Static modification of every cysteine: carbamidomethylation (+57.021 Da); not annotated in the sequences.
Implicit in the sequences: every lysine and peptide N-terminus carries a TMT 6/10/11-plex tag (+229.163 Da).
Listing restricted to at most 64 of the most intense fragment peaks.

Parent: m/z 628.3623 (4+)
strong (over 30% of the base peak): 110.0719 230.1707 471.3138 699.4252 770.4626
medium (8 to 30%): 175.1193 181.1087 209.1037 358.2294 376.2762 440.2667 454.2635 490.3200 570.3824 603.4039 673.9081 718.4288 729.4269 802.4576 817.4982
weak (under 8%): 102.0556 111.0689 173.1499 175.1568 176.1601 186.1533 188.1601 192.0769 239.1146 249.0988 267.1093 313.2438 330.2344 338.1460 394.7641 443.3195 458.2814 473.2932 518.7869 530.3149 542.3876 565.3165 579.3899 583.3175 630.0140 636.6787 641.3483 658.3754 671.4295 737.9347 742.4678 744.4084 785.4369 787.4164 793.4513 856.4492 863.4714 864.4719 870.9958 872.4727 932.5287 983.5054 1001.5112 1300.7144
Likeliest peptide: QLVEAHEQGKDVDLNK, probability 99%
Mods: only the fixed ones
Molecular formula: C101[13C]12H187N26[15N]3O34
Bond coverage: 14 of 15
Organism: Mus musculus
Fragment matches:
376.2762  y1
490.3200  y2
603.4039  y3
718.4288  y4
817.4982  y5
932.5287  y6
673.9081  y8 2+
737.9347  y9 2+
802.4576  y10 2+
870.9958  y11 2+
358.2294  b1
471.3138  b2
570.3824  b3
699.4252  b4
770.4626  b5
454.2635  b6 2+
518.7869  b7 2+
565.3165  b11 3+
636.6787  b13 3+
473.2932  y2-NH3
729.4269  y9-NH3 2+
793.4513  y10-H2O 2+
330.2344  a1
443.3195  a2
542.3876  a3
671.4295  a4
742.4678  a5
181.1087  internal-AH-CO
209.1037  internal-AH
239.1146  internal-HE-CO
249.0988  internal-HE-H2O
267.1093  internal-HE
338.1460  internal-EAH
530.3149  internal-GKD
658.3754  internal-QGKD
102.0556  immonium E
110.0719  immonium H
230.1707  intact tag

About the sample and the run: The specimen is from Mus musculus. Sample conditions: strain: C57BL/6 background; material: tibialis anterior muscle; health: mixed: healthy and Duchenne muscular dystrophy models; time: 80 weeks of age; multiplexed genotypes: wild type, mdx, mdx52 (3 mice each); fraction: IEF fraction 67. Proteolytic enzyme: trypsin. Fragmentation by HCD; spectra measured on Q Exactive.